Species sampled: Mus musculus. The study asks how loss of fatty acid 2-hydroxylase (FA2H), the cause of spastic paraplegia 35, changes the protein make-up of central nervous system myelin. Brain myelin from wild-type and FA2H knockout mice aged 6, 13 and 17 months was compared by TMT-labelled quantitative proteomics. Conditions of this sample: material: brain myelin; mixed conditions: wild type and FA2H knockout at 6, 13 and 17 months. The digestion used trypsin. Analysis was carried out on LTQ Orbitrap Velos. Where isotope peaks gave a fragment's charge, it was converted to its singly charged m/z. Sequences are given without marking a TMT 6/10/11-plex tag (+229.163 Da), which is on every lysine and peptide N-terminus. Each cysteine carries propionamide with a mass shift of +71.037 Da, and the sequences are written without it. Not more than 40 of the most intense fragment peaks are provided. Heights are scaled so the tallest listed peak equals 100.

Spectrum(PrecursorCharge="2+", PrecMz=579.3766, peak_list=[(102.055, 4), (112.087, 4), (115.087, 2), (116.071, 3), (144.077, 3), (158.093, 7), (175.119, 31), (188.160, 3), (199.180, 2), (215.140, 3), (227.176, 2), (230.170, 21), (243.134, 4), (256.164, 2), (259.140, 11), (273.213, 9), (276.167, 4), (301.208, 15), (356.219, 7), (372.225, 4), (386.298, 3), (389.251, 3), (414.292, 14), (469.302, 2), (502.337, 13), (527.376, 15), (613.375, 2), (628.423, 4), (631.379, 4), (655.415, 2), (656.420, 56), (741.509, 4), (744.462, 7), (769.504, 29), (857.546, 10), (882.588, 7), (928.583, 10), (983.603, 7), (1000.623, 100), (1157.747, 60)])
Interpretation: ALLELLTR
Assignment confidence: 0.99
PTMs: only the fixed ones
Precursor error: +0.3 ppm
Bonds covered: 7 of 7
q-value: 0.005
Observed mass: 1156.739 Da
Residues the ladder does not order: none
Assigned peaks:
mz,ion
175.119,y1
276.167,y2
389.251,y3
502.337,y4
631.379,y5
744.462,y6
857.546,y7
301.208,b1
414.292,b2
527.376,b3
656.420,b4
769.504,b5
882.588,b6
158.093,y1-NH3
259.140,y2-NH3
372.225,y3-NH3
273.213,a1
386.298,a2
628.423,a4
741.509,a5
1157.747,p
199.180,int LL-CO
215.140,int LT
227.176,int LL
243.134,int LE
356.219,int LLE
469.302,int LLEL
102.055,immonium E
112.087,immonium R-NH3
230.170,intact tag